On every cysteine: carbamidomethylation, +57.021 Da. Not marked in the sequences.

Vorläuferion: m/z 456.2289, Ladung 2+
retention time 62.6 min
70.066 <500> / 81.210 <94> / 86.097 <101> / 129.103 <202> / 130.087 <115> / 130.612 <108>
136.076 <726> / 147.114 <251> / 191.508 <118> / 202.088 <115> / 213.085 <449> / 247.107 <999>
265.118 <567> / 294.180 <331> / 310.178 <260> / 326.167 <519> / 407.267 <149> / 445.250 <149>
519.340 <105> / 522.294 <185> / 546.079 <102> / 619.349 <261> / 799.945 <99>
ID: EYPDLFK
Match probability: 0.99
Chemical formula: C44H62N8O13
Theoretical neutral mass: 910.4436 Da
Precursor mass error: -0.4 ppm
Matched intensity: 56%
Bonds covered: 5 of 6
Protein match: FeS assembly protein SufB (sufB, A0A0H2ZM29)
Position in protein: 157-163
Organism: Streptococcus pneumoniae
Order not shown by the fragments: E1-Y2
Peaks accounted for: 70.066 is imm P, 86.097 is imm L/I, 129.103 is y_1-H2O, 130.087 is y_1-NH3, 136.076 is imm Y, 147.114 is y_1, 265.118 is a_2, 294.180 is y_2, 310.178 is y_5^2, 407.267 is y_3, 522.294 is y_4, 619.349 is y_5

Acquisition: Species in the dataset: Streptococcus pneumoniae TIGR4 and Streptococcus pneumoniae D39. Enzyme used for proteolysis: trypsin. Spectrometer: Q Exactive HF.